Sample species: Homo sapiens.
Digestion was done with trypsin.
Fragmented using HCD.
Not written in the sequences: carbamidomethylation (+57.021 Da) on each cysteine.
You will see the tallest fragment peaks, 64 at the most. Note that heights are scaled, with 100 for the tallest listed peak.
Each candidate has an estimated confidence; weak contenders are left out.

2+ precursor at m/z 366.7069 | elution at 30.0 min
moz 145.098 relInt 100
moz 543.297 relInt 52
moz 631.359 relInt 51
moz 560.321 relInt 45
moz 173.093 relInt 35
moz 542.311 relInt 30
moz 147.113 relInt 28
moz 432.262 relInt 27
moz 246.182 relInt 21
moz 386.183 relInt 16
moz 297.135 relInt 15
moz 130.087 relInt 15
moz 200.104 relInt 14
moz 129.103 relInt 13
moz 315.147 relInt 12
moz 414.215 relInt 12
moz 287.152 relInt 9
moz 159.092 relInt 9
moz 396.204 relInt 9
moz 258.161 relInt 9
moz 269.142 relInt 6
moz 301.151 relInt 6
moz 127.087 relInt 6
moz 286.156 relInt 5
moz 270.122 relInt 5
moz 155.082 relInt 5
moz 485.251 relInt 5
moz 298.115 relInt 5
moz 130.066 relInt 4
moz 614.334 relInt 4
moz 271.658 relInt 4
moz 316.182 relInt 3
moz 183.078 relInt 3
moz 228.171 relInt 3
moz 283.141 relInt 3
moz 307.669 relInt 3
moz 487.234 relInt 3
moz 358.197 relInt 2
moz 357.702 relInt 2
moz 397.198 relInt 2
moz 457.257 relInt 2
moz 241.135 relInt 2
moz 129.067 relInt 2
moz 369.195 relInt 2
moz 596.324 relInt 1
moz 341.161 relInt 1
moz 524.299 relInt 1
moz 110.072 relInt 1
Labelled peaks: 147.113 is y1 | 246.182 is y2 | 432.262 is y3 | 560.321 is y4 | 631.359 is y5 | 316.182 is y5(2+) | 173.093 is b2 | 301.151 is b3 | 487.234 is b4 | 129.103 is y1-H2O | 130.087 is y1-NH3 | 228.171 is y2-H2O | 542.311 is y4-H2O | 543.297 is y4-NH3 | 614.334 is y5-NH3 | 307.669 is y5-NH3(2+) | 155.082 is b2-H2O | 283.141 is b3-H2O | 145.098 is a2 | 357.702 is p-H2O(2+) | 358.197 is p-NH3(2+) | 200.104 is int. AQ | 258.161 is int. WV-CO | 286.156 is int. WV | 287.152 is int. QW-CO | 315.147 is int. QW | 386.183 is int. AQW | 414.215 is int. QWV | 485.251 is int. AQWV | 159.092 is W immonium
Hits:
1. TAQWVK (prob. 99%)
PTMs: none; Monoisotopic mass: 731.3966 Da; Mass error: +3.6 ppm; Cleavages seen: 5 of 5; Measured neutral mass: 731.399 Da; Stretches of unproven order: none